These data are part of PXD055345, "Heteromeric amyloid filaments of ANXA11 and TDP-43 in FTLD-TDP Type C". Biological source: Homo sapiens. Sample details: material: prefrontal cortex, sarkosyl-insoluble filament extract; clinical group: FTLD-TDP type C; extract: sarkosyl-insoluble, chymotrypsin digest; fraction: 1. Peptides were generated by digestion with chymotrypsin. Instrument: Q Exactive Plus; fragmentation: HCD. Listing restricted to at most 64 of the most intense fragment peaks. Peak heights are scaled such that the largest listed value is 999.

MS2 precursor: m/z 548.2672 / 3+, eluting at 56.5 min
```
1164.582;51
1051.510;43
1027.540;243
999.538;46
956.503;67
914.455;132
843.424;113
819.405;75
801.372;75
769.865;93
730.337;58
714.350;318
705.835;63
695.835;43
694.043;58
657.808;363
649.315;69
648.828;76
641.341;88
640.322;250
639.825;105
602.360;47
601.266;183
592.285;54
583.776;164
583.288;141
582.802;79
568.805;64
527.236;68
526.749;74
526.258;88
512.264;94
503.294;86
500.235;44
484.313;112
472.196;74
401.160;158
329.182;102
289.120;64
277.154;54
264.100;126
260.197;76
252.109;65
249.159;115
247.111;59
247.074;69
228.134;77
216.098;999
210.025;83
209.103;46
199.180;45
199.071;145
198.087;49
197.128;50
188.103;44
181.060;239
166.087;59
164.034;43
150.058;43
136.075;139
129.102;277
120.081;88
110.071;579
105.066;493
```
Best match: SQILSDREEIAHNM (prob. 99%)
Molecular formula: C67H111N21O25S; Calculated monoisotopic mass: 1641.7781 Da; Mass error: +1.0 ppm; Intensity explained: 44%; Bond coverage: 8 of 13; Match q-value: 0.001; Organism: Homo sapiens; Termini: one end was not made by the enzyme; Order not shown by the fragments: S1-Q2, S5-D6, R7-I10
Peak labels: 150.058 (y1) | 264.100 (y2) | 401.160 (y3) | 472.196 (y4) | 500.235 (y8(2+)) | 601.266 (y10(2+)) | 657.808 (y11(2+)) | 714.350 (y12(2+)) | 216.098 (b2) | 329.182 (b3) | 247.074 (y2-NH3) | 705.835 (y12-NH3(2+)) | 769.865 (y13-NH3(2+)) | 198.087 (b2-H2O) | 199.071 (b2-NH3) | 188.103 (a2) | 209.103 (int. AH) | 252.109 (int. HN) | 110.071 (H immonium)